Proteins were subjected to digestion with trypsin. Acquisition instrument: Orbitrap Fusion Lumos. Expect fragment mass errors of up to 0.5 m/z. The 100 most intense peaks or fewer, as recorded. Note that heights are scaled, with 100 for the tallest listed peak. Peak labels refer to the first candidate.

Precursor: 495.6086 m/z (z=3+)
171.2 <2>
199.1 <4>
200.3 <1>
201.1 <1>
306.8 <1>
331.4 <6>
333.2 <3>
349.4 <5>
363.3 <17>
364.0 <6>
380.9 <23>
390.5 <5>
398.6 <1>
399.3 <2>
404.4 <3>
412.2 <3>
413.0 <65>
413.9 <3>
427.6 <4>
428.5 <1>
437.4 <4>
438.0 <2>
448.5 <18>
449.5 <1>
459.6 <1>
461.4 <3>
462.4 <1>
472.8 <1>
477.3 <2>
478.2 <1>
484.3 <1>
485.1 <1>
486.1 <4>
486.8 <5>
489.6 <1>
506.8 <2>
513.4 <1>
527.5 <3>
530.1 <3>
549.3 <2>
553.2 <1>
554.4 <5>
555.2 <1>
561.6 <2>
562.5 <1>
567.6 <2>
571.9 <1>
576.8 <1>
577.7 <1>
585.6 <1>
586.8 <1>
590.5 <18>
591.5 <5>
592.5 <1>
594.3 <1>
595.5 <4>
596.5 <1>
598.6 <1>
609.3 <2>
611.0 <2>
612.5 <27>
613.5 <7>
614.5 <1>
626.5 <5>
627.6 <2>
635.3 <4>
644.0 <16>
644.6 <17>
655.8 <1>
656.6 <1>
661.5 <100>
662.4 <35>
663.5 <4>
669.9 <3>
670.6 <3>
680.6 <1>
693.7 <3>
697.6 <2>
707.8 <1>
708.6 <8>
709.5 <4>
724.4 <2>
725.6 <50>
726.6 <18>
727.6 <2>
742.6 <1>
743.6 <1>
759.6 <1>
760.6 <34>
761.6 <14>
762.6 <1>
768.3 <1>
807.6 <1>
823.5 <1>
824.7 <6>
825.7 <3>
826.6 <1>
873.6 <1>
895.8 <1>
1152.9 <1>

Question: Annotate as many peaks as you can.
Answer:
  333.2 y_2
  461.4 y_3
  590.5 y_4
  661.5 y_5
  331.4 y_5 2+
  760.6 y_6
  380.9 y_6 2+
  437.4 y_7 2+
  530.1 y_9 2+
  644.0 y_11 2+
  693.7 y_12 2+
  612.5 b_6
  725.6 b_7
  363.3 b_7 2+
  824.7 b_8
  413.0 b_8 2+
  448.5 b_9 2+
  595.5 b_6-NH3
  708.6 b_7-NH3
  171.2 a_2
  591.5 y_4 isotope
  596.5 b_6-NH3 isotope
  613.5 b_6 isotope
  662.4 y_5 isotope
  709.5 b_7-NH3 isotope
  726.6 b_7 isotope
  761.6 y_6 isotope
  825.7 b_8 isotope

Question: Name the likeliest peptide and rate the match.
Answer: {"VVDLANIVAEQWK": "99%"}

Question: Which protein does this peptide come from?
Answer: Glyceraldehyde-3-phosphate dehydrogenase (SELMODRAFT_181561, D8SPI9), residues 390 to 402; it is shared, with other genes numbering 1.

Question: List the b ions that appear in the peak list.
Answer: b6, b7, b8 and b9.

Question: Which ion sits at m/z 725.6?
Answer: At m/z 725.6 the ion is b_7, which denotes the first 7 residues (VVDLANI), charge 1+.